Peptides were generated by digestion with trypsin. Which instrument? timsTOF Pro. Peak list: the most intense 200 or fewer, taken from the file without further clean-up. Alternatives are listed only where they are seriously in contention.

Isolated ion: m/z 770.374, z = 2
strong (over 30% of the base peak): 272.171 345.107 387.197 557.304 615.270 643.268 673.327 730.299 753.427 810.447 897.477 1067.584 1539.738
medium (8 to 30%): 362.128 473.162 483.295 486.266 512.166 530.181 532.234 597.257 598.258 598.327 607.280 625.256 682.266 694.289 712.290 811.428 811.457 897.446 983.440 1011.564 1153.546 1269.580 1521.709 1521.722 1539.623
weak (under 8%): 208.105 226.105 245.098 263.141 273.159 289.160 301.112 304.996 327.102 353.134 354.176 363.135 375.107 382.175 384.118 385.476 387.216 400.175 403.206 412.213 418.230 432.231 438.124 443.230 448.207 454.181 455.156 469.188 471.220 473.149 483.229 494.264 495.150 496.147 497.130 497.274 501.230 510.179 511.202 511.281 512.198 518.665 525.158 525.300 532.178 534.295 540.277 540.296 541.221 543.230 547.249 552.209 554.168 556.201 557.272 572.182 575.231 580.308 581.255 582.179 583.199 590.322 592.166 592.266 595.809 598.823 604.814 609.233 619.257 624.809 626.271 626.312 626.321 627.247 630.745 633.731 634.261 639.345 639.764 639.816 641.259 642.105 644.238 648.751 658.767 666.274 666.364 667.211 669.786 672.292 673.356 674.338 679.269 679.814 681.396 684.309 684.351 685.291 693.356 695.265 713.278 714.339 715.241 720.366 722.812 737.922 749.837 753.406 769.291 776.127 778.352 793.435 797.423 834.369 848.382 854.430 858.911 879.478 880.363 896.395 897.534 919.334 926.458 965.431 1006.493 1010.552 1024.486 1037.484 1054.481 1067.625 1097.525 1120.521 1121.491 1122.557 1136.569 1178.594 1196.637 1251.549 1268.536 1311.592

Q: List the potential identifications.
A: DGGDQGLSGPVAVDPR
P(correct): 0.99

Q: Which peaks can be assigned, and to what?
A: 272.17 y2, 301.11 internal-GDQ, 345.11 b4, 387.20 y3, 455.16 b5-H2O, 473.16 b5, 486.27 y4, 497.27 y10-NH3++, 530.18 b6, 534.30 y11++, 540.28 y5-NH3, 557.30 y5, 598.33 y12++, 598.82 y12++ M+1, 615.27 a7, 625.26 b7-H2O, 639.35 y6-NH3, 643.27 b7, 684.35 y14++, 712.29 b8-H2O, 713.28 b8-NH3, 730.30 b8, 753.43 y7, 810.45 y8, 811.46 y8 M+1, 897.48 y9, 965.43 b11-H2O, 983.44 b11, 1010.55 y10, 1054.48 b12, 1067.58 y11, 1153.55 b13, 1251.55 b14-NH3, 1539.74 precursor

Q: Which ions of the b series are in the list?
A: b4, b5, b6, b7, b8, b11, b12 and b13.